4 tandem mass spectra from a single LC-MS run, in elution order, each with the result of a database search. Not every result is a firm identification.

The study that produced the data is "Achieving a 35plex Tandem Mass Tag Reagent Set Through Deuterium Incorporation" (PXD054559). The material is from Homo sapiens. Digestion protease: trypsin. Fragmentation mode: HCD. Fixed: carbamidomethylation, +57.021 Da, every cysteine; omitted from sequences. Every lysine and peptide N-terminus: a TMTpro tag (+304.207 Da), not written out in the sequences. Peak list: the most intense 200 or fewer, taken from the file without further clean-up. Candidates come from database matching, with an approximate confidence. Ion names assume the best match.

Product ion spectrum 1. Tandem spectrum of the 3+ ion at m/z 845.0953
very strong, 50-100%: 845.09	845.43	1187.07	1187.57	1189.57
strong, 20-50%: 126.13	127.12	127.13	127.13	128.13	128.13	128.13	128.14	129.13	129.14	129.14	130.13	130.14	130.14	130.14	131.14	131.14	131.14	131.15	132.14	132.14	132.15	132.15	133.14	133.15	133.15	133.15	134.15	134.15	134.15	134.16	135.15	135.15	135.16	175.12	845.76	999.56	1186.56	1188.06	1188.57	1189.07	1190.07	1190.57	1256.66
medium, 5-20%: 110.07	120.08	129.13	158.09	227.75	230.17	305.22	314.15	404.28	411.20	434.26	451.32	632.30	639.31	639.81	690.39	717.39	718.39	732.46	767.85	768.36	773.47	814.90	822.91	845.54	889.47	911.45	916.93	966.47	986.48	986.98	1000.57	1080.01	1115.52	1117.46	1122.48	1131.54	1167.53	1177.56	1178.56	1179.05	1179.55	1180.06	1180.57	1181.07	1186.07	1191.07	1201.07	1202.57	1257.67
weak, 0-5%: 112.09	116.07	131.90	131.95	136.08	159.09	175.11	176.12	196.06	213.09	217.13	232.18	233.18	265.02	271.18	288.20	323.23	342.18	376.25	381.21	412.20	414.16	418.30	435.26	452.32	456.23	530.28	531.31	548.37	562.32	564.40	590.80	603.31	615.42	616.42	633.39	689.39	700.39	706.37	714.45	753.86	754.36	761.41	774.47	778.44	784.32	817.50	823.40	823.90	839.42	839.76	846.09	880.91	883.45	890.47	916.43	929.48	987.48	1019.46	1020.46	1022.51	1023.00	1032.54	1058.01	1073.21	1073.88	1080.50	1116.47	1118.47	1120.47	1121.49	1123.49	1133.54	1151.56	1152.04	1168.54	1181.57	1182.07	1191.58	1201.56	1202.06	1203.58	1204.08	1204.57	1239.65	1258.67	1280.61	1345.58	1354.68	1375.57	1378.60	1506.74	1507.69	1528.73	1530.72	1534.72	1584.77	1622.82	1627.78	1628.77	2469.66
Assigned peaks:
y1 +R 175.12
y2 +L 288.20
y7 773.47
y9 +PE 999.56
y11 +QE 1256.66
y15++ 822.91
y18++ +QAQ 986.48
b1 +A 376.25
b3 +GE 562.32
b5 +QA 761.41
b6 +Q 889.47
y1-NH3 158.09
y2-NH3 271.18
y11-NH3 1239.65
y14-NH3 1530.72
y15-NH3 1627.78
prec-NH3+++ 839.42
prec+++ 845.09
immonium R-NH3 112.09
cleaved tag 305.22
reporter ion 126.13
reporter ion 127.12
reporter ion 127.13
reporter ion 127.13
reporter ion 128.13
reporter ion 128.13
reporter ion 128.13
reporter ion 128.14
reporter ion 129.13
reporter ion 129.13
reporter ion 129.14
reporter ion 129.14
reporter ion 130.13
reporter ion 130.14
reporter ion 130.14
reporter ion 130.14
reporter ion 131.14
reporter ion 131.14
reporter ion 131.14
reporter ion 131.15
reporter ion 132.14
reporter ion 132.14
reporter ion 132.15
reporter ion 132.15
reporter ion 133.14
reporter ion 133.15
reporter ion 133.15
reporter ion 133.15
reporter ion 134.15
reporter ion 134.15
reporter ion 134.15
reporter ion 134.16
reporter ion 135.15
reporter ion 135.15
reporter ion 135.16
y1 M+1 176.12
y7 M+1 774.47
y15++ M+1 823.40
y15++ M+2 823.90
prec-NH3+++ M+1 839.76
prec+++ M+1 845.43
prec+++ M+2 845.76
prec+++ M+3 846.09
b6 M+1 890.47
y18++ M+1 986.98
y18++ M+2 987.48
y9 M+1 1000.57
y11 M+1 1257.67
y11 M+2 1258.67
y15-NH3 M+1 1628.77
Proposed sequence: AGEQAQPPGDQEPEAVLAMLR with a sodium ion in place of a proton (+21.982 Da) (unlocalised) (confidence 90%)
Source protein: Integrator complex assembly factor BRAT1 (BRAT1, Q6PJG6)

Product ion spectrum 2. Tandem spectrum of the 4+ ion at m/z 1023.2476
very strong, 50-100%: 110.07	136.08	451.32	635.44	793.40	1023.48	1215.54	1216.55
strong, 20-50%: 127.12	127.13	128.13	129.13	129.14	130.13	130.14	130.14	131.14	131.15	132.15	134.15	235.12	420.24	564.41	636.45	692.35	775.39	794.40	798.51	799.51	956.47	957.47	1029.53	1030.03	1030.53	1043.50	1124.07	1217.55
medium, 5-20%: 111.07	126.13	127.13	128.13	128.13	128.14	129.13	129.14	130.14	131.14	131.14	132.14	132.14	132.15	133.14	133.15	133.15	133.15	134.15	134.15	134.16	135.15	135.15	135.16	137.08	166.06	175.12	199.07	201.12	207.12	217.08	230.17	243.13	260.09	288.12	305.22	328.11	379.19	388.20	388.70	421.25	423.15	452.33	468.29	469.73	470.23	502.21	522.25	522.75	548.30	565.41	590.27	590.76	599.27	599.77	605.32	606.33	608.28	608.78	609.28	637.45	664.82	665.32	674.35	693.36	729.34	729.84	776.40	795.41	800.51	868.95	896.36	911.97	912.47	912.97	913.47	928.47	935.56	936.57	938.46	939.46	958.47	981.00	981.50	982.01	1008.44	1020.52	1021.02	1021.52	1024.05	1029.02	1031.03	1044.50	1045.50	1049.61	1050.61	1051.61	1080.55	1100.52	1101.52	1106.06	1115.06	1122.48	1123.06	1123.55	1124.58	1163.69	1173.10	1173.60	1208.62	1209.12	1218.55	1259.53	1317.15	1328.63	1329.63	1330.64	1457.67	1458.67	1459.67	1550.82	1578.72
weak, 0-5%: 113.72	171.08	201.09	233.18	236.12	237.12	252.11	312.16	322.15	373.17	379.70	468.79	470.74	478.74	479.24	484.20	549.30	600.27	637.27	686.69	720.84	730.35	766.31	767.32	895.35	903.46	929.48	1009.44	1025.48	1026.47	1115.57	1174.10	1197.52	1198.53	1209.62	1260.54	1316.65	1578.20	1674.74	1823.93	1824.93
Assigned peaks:
y1 +K 451.32
y2 +L 564.41
y3 +A 635.44
y4 +Y 798.51
y5 +H 935.56
y5++ 468.29
y7 +LN(deam) 1163.69
y10 +EEE 1550.82
y11++ +W 868.95
y12 +S 1823.93
y12++ 912.47
y13++ +H 981.00
y14++ +P 1029.53
y14+++ 686.69
y16++ +ST 1123.55
y17++ +V 1173.10
y18++ +A 1208.62
y20++ +SE 1316.65
b1 +D 420.24
b2 +Q 548.30
b3 +G 605.32
b4 +S 692.35
b5 +T 793.40
b6 +Y 956.47
b7 +S 1043.50
b8 +G 1100.52
b9 +D 1215.54
b10 +L 1328.63
b11 +E 1457.67
y12-H2O++ 903.46
y14-H2O++ 1020.52
y14-NH3++ 1021.02
y16-NH3++ 1115.06
b4-H2O 674.35
b5-H2O 775.39
b6-H2O 938.46
b7-H2O 1025.48
b7-NH3 1026.47
b9-H2O 1197.52
b9-NH3 1198.53
a6 928.47
int. ES-H2O 199.07
int. EA 201.09
int. PH-CO 207.12
int. ES 217.08
int. PH 235.12
int. LE 243.13
int. SGD 260.09
int. SEA 288.12
int. PHS 322.15
int. SGDL 373.17
int. YSGD 423.15
int. PHSWE 637.27
int. PHSWEE 766.31
immonium H 110.07
immonium Y 136.08
cleaved tag 305.22
reporter ion 126.13
reporter ion 127.12
reporter ion 127.13
reporter ion 127.13
reporter ion 128.13
reporter ion 128.13
reporter ion 128.13
reporter ion 128.14
reporter ion 129.13
reporter ion 129.13
reporter ion 129.14
reporter ion 129.14
reporter ion 130.13
reporter ion 130.14
reporter ion 130.14
reporter ion 130.14
reporter ion 131.14
reporter ion 131.14
reporter ion 131.14
reporter ion 131.15
reporter ion 132.14
reporter ion 132.14
reporter ion 132.15
reporter ion 132.15
reporter ion 133.14
reporter ion 133.15
reporter ion 133.15
reporter ion 133.15
reporter ion 134.15
reporter ion 134.15
reporter ion 134.15
reporter ion 134.16
reporter ion 135.15
reporter ion 135.15
reporter ion 135.16
immonium H M+1 111.07
immonium Y M+1 137.08
int. PH M+1 236.12
b1 M+1 421.25
y1 M+1 452.33
y5++ M+1 468.79
b2 M+1 549.30
y2 M+1 565.41
b3 M+1 606.33
y3 M+1 636.45
y3 M+2 637.45
b4 M+1 693.36
int. PHSWEE M+1 767.32
b5-H2O M+1 776.40
b5 M+1 794.40
b5 M+2 795.41
y4 M+1 799.51
y4 M+2 800.51
y12++ M+1 912.97
y12++ M+2 913.47
a6 M+1 929.48
y5 M+1 936.57
b6-H2O M+1 939.46
b6 M+1 957.47
b6 M+2 958.47
y13++ M+1 981.50
y13++ M+2 982.01
y14-NH3++ M+1 1021.52
y14++ M+1 1030.03
y14++ M+2 1030.53
y14++ M+3 1031.03
b7 M+1 1044.50
b7 M+2 1045.50
b8 M+1 1101.52
y16-NH3++ M+1 1115.57
y16++ M+1 1124.07
y17++ M+1 1173.60
y17++ M+2 1174.10
y18++ M+1 1209.12
y18++ M+2 1209.62
b9 M+1 1216.55
b9 M+2 1217.55
b9 M+3 1218.55
y20++ M+1 1317.15
b10 M+1 1329.63
b10 M+2 1330.64
b11 M+1 1458.67
b11 M+2 1459.67
y12 M+1 1824.93
Proposed sequence: DQGSTYSGDLESEAVSTPHSWEEELN(deam)HYALK at M+1 (confidence 85%); DQGSTYSGDLESEAVSTPHSWEEELNHYALK at M+2 (confidence 5%)
Either deamidation, or the instrument picked a heavier isotope.
Monoisotopic mass: 4087.9420 Da | Bond coverage: 25 of 30 | Source protein: Zinc finger MYM-type protein 4 (ZMYM4, Q5VZL5)

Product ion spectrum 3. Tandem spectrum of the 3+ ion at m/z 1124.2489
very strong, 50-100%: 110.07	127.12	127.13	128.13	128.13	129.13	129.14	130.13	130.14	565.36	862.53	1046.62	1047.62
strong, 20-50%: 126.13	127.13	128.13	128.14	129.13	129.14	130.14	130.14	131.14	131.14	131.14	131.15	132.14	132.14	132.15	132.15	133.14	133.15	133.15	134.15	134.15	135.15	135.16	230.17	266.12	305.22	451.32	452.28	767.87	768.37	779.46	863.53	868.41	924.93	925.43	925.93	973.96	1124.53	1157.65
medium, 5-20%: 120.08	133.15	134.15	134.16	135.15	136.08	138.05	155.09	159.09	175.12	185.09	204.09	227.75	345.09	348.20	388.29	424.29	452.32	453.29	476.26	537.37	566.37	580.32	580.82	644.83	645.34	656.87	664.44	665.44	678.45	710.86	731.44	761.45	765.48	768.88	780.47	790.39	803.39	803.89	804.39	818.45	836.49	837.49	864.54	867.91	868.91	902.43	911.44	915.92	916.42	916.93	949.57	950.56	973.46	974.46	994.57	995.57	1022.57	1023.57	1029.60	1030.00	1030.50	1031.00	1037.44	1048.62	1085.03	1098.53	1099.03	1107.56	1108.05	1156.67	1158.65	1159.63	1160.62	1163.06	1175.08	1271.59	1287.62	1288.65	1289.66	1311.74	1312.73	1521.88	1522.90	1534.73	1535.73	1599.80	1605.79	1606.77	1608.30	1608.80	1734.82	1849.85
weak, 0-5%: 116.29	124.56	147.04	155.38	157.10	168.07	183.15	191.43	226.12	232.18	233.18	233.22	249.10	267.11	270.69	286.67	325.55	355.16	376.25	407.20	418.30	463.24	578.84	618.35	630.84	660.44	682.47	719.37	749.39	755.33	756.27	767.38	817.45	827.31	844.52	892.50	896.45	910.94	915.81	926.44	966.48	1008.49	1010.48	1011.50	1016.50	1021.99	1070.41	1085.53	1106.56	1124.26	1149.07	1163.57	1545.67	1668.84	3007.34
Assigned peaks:
y1 +K 451.32
y3 +LN 678.45
y4 +S 765.48
y5 +P 862.53
y6 +S 949.57
y7 +P 1046.62
y9 +HQ 1311.74
y11 +PL 1521.88
y11++ 761.45
y12++ +N 818.45
b1 +F 452.28
b2 +I 565.36
b3 +V 664.44
b4 +D 779.46
b5 +G 836.49
b6 +W 1022.57
b7 +H 1159.63
b7++ 580.32
b8 +E 1288.65
b8++ 644.83
b10 +MD 1534.73
b10++ 767.87
b11++ +A 803.39
b12 +E 1734.82
b12++ 867.91
b13++ +N 924.93
b14++ +P 973.46
b15++ +L 1030.00
b16++ +H 1098.53
y5-H2O 844.52
y7-NH3 1029.60
y8-H2O 1156.67
y8-NH3 1157.65
y8-H2O++ 578.84
y20-NH3++ 1287.62
b13-H2O++ 915.92
a1 424.29
a2 537.37
a6 994.57
int. PS-CO 157.10
int. PS 185.09
int. QP 226.12
int. HE-H2O 249.10
int. HQ 266.12
int. HE 267.11
int. PLH 348.20
int. PLHQ 476.26
immonium H 110.07
immonium F 120.08
immonium W 159.09
cleaved tag 305.22
reporter ion 126.13
reporter ion 127.12
reporter ion 127.13
reporter ion 127.13
reporter ion 128.13
reporter ion 128.13
reporter ion 128.13
reporter ion 128.14
reporter ion 129.13
reporter ion 129.13
reporter ion 129.14
reporter ion 129.14
reporter ion 130.13
reporter ion 130.14
reporter ion 130.14
reporter ion 130.14
reporter ion 131.14
reporter ion 131.14
reporter ion 131.14
reporter ion 131.15
reporter ion 132.14
reporter ion 132.14
reporter ion 132.15
reporter ion 132.15
reporter ion 133.14
reporter ion 133.15
reporter ion 133.15
reporter ion 133.15
reporter ion 134.15
reporter ion 134.15
reporter ion 134.15
reporter ion 134.16
reporter ion 135.15
reporter ion 135.15
reporter ion 135.16
y1 M+1 452.32
b1 M+1 453.29
b2 M+1 566.37
b7++ M+1 580.82
b8++ M+1 645.34
b3 M+1 665.44
b10++ M+1 768.37
b10++ M+2 768.88
b4 M+1 780.47
b11++ M+1 803.89
b11++ M+2 804.39
b5 M+1 837.49
y5 M+1 863.53
y5 M+2 864.54
b12++ M+1 868.41
b12++ M+2 868.91
b13-H2O++ M+1 916.42
b13-H2O++ M+2 916.93
b13++ M+1 925.43
b13++ M+2 925.93
y6 M+1 950.56
b14++ M+1 973.96
b14++ M+2 974.46
a6 M+1 995.57
b6 M+1 1023.57
b15++ M+1 1030.50
b15++ M+2 1031.00
y7 M+1 1047.62
y7 M+2 1048.62
b16++ M+1 1099.03
y8-NH3 M+1 1158.65
b8 M+1 1289.66
y9 M+1 1312.73
y11 M+1 1522.90
b10 M+1 1535.73
Proposed sequence: FIVDGWHEMDAENPLHQPSPSLNK at M+1 (confidence 70%); FIVDGWHEMDAEN(deam)PLHQPSPSLNK (confidence 20%)
Either deamidation, or the instrument picked a heavier isotope.
Source protein: Hydroxyacyl-coenzyme A dehydrogenase, mitochondrial (HADH, Q16836)

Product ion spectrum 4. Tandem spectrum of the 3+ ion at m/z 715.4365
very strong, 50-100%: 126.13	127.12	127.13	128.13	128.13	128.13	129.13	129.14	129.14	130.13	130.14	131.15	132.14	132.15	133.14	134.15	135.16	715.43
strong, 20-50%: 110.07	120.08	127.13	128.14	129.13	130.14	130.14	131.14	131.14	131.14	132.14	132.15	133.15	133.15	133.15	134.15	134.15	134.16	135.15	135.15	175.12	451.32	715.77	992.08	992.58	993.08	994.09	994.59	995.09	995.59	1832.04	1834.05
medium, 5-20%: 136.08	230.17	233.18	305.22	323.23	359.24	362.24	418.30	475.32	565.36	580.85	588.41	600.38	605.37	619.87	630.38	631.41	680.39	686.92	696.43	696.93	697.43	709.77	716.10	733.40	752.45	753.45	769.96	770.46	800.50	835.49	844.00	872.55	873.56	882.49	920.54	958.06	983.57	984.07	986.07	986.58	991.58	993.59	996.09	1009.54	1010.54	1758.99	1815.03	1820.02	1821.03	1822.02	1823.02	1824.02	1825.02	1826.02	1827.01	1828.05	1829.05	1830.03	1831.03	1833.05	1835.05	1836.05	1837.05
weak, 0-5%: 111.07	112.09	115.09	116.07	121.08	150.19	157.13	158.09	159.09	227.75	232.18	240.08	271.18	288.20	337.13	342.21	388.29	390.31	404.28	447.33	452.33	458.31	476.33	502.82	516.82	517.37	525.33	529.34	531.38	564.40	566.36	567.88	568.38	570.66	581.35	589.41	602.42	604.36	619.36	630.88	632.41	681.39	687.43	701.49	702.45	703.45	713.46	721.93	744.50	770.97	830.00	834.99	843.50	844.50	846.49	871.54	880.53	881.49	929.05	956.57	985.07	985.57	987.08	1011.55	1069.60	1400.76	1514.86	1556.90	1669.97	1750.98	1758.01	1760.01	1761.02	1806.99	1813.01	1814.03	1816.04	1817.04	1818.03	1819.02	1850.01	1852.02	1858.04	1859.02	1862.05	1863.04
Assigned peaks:
y1 +R 175.12
y2 +L 288.20
y3 +A 359.24
y4 +V 458.31
y5 +F 605.37
y6 +F 752.45
y7 +E 881.49
y8 +Q 1009.54
y11++ +LNK 834.99
b1 +G 362.24
b2 +I 475.32
b3 +L 588.41
b4 +N 702.45
b5++ +K 567.88
b7++ +QE 696.43
b8++ +F 769.96
b9++ +F 843.50
y1-NH3 158.09
y2-NH3 271.18
y3-NH3 342.21
a2 447.33
immonium R-NH3 112.09
immonium F 120.08
cleaved tag 305.22
reporter ion 126.13
reporter ion 127.12
reporter ion 127.13
reporter ion 127.13
reporter ion 128.13
reporter ion 128.13
reporter ion 128.13
reporter ion 128.14
reporter ion 129.13
reporter ion 129.13
reporter ion 129.14
reporter ion 129.14
reporter ion 130.13
reporter ion 130.14
reporter ion 130.14
reporter ion 130.14
reporter ion 131.14
reporter ion 131.14
reporter ion 131.14
reporter ion 131.15
reporter ion 132.14
reporter ion 132.14
reporter ion 132.15
reporter ion 132.15
reporter ion 133.14
reporter ion 133.15
reporter ion 133.15
reporter ion 133.15
reporter ion 134.15
reporter ion 134.15
reporter ion 134.15
reporter ion 134.16
reporter ion 135.15
reporter ion 135.15
reporter ion 135.16
immonium F M+1 121.08
b2 M+1 476.33
b5++ M+1 568.38
b3 M+1 589.41
b7++ M+1 696.93
b7++ M+2 697.43
b4 M+1 703.45
y6 M+1 753.45
b8++ M+1 770.46
b8++ M+2 770.97
y11++ M+1 835.49
b9++ M+1 844.00
b9++ M+2 844.50
y7 M+1 882.49
y8 M+1 1010.54
y8 M+2 1011.55
Proposed sequence: GILNKQEFFVALR at M+1 (confidence 99%)
Monoisotopic mass: 2142.2810 Da | Bond coverage: 12 of 12 | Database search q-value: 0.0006 | Source protein: Epidermal growth factor receptor substrate 15 (EPS15, P42566)